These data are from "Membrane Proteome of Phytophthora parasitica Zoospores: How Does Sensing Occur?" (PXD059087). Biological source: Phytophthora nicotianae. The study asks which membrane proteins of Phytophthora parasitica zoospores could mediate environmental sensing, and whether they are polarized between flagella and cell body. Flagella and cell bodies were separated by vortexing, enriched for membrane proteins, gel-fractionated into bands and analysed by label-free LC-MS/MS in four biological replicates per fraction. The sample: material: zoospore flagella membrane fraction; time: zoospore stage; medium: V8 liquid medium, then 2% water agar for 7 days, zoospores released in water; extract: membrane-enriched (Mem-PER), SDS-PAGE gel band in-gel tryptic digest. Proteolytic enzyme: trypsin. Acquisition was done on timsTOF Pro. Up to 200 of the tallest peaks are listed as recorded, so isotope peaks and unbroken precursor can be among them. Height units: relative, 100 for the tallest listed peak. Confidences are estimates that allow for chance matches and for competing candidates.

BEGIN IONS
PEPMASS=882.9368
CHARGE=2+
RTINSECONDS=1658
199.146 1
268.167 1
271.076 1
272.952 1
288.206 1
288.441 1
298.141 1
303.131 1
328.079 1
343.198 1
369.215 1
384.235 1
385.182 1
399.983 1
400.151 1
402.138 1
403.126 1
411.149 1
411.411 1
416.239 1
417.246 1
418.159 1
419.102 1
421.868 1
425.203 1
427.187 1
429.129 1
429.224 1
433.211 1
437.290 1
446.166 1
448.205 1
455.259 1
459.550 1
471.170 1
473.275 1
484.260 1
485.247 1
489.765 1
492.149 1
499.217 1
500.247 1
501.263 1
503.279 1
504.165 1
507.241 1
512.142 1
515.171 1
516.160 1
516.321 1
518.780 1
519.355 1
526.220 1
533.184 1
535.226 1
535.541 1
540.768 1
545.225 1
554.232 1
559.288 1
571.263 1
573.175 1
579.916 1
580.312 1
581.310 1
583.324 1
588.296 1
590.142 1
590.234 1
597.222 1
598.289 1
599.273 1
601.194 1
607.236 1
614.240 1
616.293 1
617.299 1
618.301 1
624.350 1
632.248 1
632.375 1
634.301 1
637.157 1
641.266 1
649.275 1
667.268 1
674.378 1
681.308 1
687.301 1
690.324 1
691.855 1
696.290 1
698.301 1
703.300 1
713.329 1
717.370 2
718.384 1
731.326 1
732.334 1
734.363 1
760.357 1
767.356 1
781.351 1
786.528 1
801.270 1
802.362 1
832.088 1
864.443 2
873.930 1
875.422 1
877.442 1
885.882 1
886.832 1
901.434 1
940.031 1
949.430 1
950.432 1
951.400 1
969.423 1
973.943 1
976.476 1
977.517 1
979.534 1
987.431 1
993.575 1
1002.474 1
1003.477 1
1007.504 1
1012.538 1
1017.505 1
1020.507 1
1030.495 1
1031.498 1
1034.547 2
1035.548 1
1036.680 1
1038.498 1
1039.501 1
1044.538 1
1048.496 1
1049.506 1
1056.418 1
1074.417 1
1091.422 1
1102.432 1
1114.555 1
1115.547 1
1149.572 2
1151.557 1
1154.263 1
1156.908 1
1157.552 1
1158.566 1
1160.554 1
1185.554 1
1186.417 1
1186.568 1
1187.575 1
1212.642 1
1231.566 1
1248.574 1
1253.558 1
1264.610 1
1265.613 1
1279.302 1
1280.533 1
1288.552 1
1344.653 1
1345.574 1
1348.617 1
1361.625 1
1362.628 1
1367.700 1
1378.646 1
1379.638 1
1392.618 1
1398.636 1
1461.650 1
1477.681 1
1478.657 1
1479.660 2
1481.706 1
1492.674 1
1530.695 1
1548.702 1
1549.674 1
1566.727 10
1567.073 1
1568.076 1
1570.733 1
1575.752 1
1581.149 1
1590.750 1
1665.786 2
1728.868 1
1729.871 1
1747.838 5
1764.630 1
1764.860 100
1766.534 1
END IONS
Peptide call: VVSTNDDGLFHYEIR
Reliability: confident
Mods: none
Calculated monoisotopic mass: 1763.8479 Da
Bond coverage: 13 of 14
Observed mass: 1763.859 Da
Peak annotations:
b2: 199.146
b3-H2O: 268.167
y2: 288.206
b4-H2O: 369.215
y3: 417.246
a5: 473.275
b5: 501.263
y4: 580.312
y4 M+1: 581.310
b6-H2O: 598.289
b6-NH3: 599.273
b6: 616.293
b6 M+1: 617.299
y11-NH3^2: 681.308
y5: 717.370
b7: 731.326
b7 M+1: 732.334
y6: 864.443
precursor-H2O^2: 873.930
b9: 901.434
y7: 977.517
a10: 1020.507
b10-H2O: 1030.495
b10-H2O M+1: 1031.498
y8: 1034.547
y8 M+1: 1035.548
b10: 1048.496
b10 M+1: 1049.506
y9: 1149.572
b11: 1185.554
y10: 1264.610
y10 M+1: 1265.613
b12: 1348.617
y11-NH3: 1361.625
y11-NH3 M+1: 1362.628
y11: 1378.646
y11 M+1: 1379.638
b13: 1477.681
y13-H2O: 1548.702
y13: 1566.727
b14: 1590.750
y14: 1665.786
precursor: 1764.860